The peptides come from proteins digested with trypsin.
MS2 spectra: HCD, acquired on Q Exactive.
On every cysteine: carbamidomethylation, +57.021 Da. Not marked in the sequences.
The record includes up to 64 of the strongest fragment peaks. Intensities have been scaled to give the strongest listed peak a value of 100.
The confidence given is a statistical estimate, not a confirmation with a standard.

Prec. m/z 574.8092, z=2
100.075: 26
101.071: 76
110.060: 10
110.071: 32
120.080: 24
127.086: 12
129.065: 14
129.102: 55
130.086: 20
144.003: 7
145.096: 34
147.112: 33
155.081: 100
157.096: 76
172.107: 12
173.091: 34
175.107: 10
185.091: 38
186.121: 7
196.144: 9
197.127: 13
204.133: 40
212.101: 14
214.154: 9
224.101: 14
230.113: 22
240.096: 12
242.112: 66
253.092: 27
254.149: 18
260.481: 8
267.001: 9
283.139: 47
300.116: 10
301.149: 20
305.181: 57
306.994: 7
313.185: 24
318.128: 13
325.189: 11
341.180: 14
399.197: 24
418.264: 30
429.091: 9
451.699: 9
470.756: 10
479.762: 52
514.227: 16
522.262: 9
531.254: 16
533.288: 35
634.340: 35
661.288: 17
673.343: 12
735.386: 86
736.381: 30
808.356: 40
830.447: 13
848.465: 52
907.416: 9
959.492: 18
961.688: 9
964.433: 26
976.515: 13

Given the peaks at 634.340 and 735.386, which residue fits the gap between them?
The spacing of 101.046 matches threonine (T), whose residue mass is 101.048.

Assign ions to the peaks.
147.11: y1+; 204.13: y2+; 305.18: y3+; 418.26: y4+; 533.29: y5+; 634.34: y6+; 735.39: y7+; 848.47: y8+; 976.52: y9+; 173.09: b2+; 301.15: b3+; 129.10: y1-H2O+; 130.09: y1-NH3+; 186.12: y2-H2O+; 830.45: y8-H2O+; 959.49: y9-NH3+; 479.76: y9-H2O++; 155.08: b2-H2O+; 283.14: b3-H2O+; 145.10: a2+; 212.10: int. TQ-H2O; 230.11: int. TQ; 300.12: int. TTD-H2O; 318.13: int. TTD; 101.07: immonium Q

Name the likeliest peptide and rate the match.
ATQLTTDLTGK
Probability correct: 99%
Alternatives: none in contention
Looks chimeric with: SPGVFFDHDK, 2+, precursor 574.77. Ions: 185.09: b2+; 242.11: b3+; 341.18: b4+; 399.20: y3+; 514.23: y4+; 661.29: y5+; 808.36: y6+